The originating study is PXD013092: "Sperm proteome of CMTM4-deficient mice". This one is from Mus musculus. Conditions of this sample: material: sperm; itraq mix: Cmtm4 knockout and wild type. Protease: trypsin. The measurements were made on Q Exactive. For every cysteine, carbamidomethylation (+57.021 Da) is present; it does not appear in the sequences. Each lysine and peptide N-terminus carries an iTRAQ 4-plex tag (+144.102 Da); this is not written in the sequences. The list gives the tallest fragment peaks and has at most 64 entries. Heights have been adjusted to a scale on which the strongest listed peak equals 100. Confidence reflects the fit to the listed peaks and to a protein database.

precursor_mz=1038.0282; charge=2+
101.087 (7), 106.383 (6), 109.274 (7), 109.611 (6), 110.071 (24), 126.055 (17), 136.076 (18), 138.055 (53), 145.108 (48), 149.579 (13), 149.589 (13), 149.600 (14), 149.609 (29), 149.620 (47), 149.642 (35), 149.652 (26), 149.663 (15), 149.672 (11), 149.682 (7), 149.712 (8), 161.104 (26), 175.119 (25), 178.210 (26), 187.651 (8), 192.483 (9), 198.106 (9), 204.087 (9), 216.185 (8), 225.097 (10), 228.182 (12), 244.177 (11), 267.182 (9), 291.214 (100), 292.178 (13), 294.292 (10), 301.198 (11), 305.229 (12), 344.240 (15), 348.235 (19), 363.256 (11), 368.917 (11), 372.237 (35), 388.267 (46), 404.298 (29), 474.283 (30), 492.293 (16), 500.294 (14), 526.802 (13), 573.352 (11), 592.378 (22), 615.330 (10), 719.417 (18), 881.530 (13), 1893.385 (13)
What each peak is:
m/z 136.076: immonium Y
m/z 145.108: intact tag
m/z 216.185: a1
m/z 244.177: b1
m/z 291.214: y1
m/z 301.198: b2
m/z 344.240: a3
m/z 372.237: b3
m/z 404.298: y2
m/z 500.294: b4
m/z 592.378: y4
Proposed sequence: VGAQNFEDVSYESTLK
P(correct): 90%
Mods: only the fixed ones
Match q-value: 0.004
Organism: Mus musculus
Neutral mass: 2074.042 Da
Order not shown by the fragments: N5-E12, S13-T14